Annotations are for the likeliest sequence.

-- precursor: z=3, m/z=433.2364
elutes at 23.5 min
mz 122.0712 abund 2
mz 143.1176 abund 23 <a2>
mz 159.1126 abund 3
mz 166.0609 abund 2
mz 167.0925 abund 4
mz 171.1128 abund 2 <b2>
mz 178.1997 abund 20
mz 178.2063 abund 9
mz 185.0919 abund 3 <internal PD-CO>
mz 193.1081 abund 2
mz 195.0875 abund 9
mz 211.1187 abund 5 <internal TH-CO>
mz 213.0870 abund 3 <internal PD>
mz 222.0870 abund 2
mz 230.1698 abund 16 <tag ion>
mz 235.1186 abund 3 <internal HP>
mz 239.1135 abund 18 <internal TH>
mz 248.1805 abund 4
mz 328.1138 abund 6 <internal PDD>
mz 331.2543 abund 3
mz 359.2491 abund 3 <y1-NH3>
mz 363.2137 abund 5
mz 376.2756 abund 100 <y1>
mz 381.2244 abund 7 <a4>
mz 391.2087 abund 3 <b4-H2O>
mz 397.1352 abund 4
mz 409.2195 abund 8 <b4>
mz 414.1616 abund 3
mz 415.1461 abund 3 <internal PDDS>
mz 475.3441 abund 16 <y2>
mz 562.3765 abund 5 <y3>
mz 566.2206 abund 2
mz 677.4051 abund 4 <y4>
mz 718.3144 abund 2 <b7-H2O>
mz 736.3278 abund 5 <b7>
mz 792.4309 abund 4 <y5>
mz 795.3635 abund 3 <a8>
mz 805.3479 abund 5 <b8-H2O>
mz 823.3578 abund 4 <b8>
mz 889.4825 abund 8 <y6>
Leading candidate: GLTHPDDSVK[+229.1629]
Estimated probability: 99%
Modifications: a TMT 6/10/11-plex tag on K10
Formula: C53[13C]4H93N14[15N]O19
Cleavages seen: 7 of 9
From protein: 26S proteasome non-ATPase regulatory subunit 5 (Psmd5, Q8BJY1)
Residues: 91-100
Measured neutral mass: 1296.687 Da
Order not fixed by the main ion series: G1-L2, T3-H4

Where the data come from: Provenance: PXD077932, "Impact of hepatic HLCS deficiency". The sample originates from Mus musculus. Peptides were generated by digestion with trypsin. Which instrument and fragmentation? Orbitrap Fusion Lumos and HCD.